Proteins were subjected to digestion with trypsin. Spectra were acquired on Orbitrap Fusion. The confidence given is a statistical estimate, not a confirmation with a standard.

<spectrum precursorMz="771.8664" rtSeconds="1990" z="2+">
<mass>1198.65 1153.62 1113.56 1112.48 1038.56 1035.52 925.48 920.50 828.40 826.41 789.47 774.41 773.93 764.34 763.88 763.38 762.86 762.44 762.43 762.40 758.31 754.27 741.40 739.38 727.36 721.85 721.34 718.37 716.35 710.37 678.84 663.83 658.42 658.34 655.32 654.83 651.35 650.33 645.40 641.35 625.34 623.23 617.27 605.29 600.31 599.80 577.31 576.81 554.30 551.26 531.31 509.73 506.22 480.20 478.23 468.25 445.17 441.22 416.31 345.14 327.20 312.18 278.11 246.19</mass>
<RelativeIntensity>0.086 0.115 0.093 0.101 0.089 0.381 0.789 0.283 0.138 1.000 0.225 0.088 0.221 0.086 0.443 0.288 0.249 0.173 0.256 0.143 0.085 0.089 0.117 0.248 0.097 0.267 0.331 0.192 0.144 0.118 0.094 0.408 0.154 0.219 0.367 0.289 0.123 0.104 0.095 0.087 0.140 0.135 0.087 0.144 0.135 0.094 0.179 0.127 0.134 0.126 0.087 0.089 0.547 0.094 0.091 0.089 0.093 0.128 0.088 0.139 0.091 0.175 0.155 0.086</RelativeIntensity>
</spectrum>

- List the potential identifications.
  {"TDQYDMMEIIKR": "high, 99%"}

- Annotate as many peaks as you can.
  b3+ 345.14, y3+ 416.31, y9++ 599.80, y9++ M+1 600.31, b5+ 623.23, y10-H2O++ 654.83, y10-NH3++ 655.32, y5+ 658.42, y10++ 663.83, y11++ 721.34, b6+ 754.27, p-H2O++ 762.86, y6+ 789.47, y7+ 920.50, y8+ 1035.52
Probably co-isolated: IDYNLVSNAIEHR [z=2] - y2+ 312.18, y3+ 441.22, b4+ 506.22, y5+ 625.34, b6+ 718.37, y6+ 739.38, y7+ 826.41, y8+ 925.48